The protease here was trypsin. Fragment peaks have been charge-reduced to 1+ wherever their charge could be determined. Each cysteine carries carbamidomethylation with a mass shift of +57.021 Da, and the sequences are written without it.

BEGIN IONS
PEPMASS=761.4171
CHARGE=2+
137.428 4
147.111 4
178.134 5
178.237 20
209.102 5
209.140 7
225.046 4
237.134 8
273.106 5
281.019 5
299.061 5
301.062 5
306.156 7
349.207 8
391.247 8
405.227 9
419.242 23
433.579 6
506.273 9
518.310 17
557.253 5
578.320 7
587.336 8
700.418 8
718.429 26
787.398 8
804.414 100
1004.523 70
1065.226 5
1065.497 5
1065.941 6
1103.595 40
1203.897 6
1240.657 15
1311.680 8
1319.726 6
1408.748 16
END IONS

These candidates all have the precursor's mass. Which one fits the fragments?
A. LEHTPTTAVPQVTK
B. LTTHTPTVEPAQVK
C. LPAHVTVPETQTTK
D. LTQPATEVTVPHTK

Best fit: C
Matched ions (b and y): 2 for A, 2 for B, 12 for C and 3 for D.

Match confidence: very high, 99%
Annotation:
147.111  y1
349.207  y3
578.320  y5
804.414  y7
1004.523  y9
1103.595  y10
1240.657  y11
1311.680  y12
1408.748  y13
419.242  b4
518.310  b5
718.429  b7
787.398  y7-NH3
700.418  b7-H2O
391.247  a4
209.102  internal-AH
209.140  internal-HV-CO
237.134  internal-HV
306.156  internal-PAH
405.227  internal-PAHV
506.273  internal-PAHVT